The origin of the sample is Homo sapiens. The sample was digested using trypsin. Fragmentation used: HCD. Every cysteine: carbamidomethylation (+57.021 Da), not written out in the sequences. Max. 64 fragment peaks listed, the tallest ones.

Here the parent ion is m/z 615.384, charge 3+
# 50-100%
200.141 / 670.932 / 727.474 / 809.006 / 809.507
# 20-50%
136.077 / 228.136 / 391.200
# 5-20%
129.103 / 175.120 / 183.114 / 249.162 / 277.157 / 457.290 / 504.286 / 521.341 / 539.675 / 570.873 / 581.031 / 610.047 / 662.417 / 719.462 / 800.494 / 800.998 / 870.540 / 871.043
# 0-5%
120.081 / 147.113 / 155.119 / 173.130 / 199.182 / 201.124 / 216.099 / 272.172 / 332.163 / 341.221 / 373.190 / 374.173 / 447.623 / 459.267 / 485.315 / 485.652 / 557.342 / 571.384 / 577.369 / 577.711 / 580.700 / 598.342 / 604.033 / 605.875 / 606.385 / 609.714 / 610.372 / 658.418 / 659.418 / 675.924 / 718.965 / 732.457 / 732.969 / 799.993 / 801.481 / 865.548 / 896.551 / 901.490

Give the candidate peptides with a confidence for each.
NLYIISVKGIKGRLNR, probability 99%

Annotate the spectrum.
- 809.507: y_14^2 isotope
- 809.006: y_14^2
- 670.932: y_12^2
- 727.474: y_13^2
- 200.141: a_2
- 391.200: b_3
- 228.136: b_2
- 136.077: immonium Y
- 539.675: y_14^3
- 800.998: y_14-NH3^2 isotope
- 800.494: y_14-NH3^2
- 175.120: y_1
- 249.162: int. LY-CO
- 521.341: y_9^2
- 183.114: int. IS-H2O
- 570.873: y_10^2
- 662.417: y_12-NH3^2
- 277.157: int. LY
- 504.286: b_4
- 457.290: y_8^2
- 719.462: y_13-NH3^2 isotope
- 718.965: y_13-NH3^2
- 577.369: y_15^3
- 485.652: y_13^3 isotope
- 485.315: y_13^3
- 605.875: y_11-NH3^2
- 374.173: b_3-NH3
- 201.124: int. IS
- 598.342: y_5-NH3
- 865.548: y_15^2
- 173.130: int. IS-CO
- 373.190: b_3-H2O
- 606.385: b_11-H2O^2
- 896.551: y_8-NH3